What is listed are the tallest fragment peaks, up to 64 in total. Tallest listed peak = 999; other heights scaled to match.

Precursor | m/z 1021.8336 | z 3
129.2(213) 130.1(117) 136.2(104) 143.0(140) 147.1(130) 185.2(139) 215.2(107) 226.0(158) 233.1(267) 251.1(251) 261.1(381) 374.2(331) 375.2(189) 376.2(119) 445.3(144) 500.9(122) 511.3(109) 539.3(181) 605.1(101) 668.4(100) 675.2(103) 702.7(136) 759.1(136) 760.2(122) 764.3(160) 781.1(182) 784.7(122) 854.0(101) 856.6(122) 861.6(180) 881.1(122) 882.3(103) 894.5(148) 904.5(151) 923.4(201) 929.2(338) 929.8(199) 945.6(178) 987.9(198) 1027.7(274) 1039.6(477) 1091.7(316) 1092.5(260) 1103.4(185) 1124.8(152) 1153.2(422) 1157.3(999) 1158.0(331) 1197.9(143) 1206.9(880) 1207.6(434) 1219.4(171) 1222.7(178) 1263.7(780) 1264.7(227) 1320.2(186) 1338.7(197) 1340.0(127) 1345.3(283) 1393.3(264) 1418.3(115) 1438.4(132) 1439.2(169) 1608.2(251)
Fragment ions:
m/z 147.1: y1+
m/z 1338.7: y11+
m/z 1091.7: y19++
m/z 1157.3: y20++
m/z 1206.9: y21++
m/z 1393.3: y24++
m/z 929.2: y24+++
m/z 539.3: b4+
m/z 129.2: y1-H2O+
m/z 1207.6: y10-H2O+
m/z 261.1: b2-H2O+
m/z 251.1: a2+
m/z 511.3: a4+
m/z 136.2: Y immonium
Proposed sequence: DYPYLVMEGTDDGRLLEYDTLTKEVK (0.90)
Molecular formula: C136H211N31O47S
Monoisotopic mass: 3062.4794 Da
Cleavages seen: 7 of 25
Source protein: Adipocyte plasma membrane-associated protein (apmap.L, A0A1L8G7U4)
Taxon: Xenopus laevis
Measured neutral mass: 3062.479 Da

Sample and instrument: The sample was obtained from Xenopus laevis. Sample details: material: egg extract; extract: biotinylated H3.3 N-terminal tail peptide pull-down, streptavidin beads. Digested with trypsin. The measurements used Orbitrap Fusion as the mass spectrometer and HCD for fragmentation. Fragment tolerance: 0.5 m/z.